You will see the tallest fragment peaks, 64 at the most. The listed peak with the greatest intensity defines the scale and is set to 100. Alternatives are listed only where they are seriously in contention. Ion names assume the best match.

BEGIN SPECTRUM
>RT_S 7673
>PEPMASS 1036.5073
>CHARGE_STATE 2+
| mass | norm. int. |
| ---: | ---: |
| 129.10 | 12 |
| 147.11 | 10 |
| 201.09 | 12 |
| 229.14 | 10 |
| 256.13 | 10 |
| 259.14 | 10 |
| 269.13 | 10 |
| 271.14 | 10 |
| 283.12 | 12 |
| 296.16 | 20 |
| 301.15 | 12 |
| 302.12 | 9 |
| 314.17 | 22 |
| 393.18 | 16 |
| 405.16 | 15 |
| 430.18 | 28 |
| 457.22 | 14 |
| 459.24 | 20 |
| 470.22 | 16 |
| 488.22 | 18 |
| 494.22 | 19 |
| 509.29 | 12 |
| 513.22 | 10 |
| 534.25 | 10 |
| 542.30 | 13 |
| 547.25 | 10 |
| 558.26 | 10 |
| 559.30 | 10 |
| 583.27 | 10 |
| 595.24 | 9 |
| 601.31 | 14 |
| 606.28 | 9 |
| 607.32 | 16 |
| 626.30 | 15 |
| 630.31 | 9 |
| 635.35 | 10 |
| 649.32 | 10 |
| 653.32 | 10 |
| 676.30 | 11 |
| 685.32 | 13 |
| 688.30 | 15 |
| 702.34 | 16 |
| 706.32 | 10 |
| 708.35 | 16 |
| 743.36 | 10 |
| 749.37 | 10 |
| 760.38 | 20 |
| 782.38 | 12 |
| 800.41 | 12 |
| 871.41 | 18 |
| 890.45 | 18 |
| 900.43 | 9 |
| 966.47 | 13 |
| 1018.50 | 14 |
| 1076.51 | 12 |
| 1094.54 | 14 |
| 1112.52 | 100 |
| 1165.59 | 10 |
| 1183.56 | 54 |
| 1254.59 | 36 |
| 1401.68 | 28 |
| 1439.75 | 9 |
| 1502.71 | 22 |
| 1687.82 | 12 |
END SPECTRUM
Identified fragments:
393.18 → y_3 +MDK
494.22 → y_4 +T
607.32 → y_5 +L
708.35 → y_6 +T
871.41 → y_7 +Y
1112.52 → y_10 +PSG
1183.56 → y_11 +A
1254.59 → y_12 +A
1401.68 → y_13 +F
1502.71 → y_14 +T
1687.82 → y_16 +GQ
201.09 → b_2 +EA
314.17 → b_3 +L
129.10 → y_1-H2O
1094.54 → y_10-H2O
583.27 → y_11-H2O^2
743.36 → y_14-NH3^2
296.16 → b_3-H2O
653.32 → b_7-H2O
800.41 → b_8-H2O
256.13 → internal-APS
Match: EALAGQTFAAPSGYTLTMDK
Estimated probability: 99%
Next best: nothing close
PTMs: none
Formula: C91H142N22O31S
Error: +3.3 ppm
Bonds covered: 13 of 19
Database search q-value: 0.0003
Precursor neutral mass: 2071.000 Da

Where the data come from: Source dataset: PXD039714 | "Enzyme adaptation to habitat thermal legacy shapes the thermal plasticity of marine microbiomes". Sample details: organism: marine sediment microbial community; material: marine sediment proteome. enzyme=trypsin. The data come from TripleTOF 5600.